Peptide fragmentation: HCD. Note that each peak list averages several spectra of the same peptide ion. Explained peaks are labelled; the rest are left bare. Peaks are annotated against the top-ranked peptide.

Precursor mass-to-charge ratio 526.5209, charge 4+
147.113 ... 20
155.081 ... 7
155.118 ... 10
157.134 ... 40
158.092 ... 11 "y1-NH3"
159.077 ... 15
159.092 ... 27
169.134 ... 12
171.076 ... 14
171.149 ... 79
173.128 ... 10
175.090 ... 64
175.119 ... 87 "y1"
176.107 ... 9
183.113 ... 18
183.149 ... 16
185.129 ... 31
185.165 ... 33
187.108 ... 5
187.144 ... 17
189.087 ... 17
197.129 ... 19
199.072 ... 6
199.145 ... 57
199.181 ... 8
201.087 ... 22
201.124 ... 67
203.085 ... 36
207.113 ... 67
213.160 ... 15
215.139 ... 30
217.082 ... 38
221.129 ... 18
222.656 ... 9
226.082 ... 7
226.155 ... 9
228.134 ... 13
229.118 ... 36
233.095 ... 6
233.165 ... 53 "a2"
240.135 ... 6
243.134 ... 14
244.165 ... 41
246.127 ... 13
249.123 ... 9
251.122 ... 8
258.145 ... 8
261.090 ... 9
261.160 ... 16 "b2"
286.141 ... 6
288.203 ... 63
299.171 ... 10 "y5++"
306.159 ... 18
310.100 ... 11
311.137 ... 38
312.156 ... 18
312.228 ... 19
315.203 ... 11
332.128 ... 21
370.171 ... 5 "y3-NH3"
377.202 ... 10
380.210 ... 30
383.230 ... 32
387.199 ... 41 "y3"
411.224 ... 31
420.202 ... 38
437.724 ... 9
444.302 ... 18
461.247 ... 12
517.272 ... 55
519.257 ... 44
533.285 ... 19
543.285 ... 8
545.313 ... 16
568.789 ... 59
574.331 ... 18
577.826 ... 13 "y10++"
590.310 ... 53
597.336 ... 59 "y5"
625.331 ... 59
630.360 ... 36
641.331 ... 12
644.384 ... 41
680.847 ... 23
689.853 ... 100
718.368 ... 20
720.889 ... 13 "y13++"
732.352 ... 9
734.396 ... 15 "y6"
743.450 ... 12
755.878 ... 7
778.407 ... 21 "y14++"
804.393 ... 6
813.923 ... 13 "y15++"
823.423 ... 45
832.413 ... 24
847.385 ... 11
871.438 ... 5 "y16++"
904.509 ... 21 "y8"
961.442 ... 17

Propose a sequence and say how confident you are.
IFTDAN[Deamidated]GTQHIGLHPIPDR (high)

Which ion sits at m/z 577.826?
The peak at m/z 577.826 is y10++: the last 10 residues (HIGLHPIPDR), charge 2+.